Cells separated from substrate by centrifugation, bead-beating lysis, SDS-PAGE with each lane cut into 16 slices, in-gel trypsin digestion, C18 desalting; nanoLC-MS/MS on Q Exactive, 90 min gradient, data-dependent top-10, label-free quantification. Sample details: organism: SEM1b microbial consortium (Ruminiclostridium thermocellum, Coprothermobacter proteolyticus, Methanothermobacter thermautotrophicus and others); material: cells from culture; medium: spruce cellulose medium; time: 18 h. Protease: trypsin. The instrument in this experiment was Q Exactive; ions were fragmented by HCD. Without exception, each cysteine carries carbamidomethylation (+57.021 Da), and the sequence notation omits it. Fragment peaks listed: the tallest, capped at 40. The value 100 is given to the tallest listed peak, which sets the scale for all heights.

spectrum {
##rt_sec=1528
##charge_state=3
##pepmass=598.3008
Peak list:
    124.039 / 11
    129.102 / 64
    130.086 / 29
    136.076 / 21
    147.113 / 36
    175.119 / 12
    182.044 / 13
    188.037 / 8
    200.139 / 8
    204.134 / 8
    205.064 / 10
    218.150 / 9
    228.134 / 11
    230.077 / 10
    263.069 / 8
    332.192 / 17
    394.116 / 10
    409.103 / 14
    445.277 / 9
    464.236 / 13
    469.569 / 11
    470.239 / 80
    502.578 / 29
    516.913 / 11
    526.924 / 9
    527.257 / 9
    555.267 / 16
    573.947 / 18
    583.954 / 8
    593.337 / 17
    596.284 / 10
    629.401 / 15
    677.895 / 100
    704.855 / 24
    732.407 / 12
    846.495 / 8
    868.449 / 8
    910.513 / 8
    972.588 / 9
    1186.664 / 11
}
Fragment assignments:
  129.102 y1-H2O+
  130.086 y1-NH3+
  147.113 y1+
  200.139 y2-H2O+
  218.150 y2+
  332.192 y4+
  445.277 y5+
  629.401 y7+
  972.588 y10+
Match: ALSNPERPFVAILGGAK with an iron(III) ion in place of three protons (+52.911 Da); the site is not settled (possible)
Observed mass: 1791.881 Da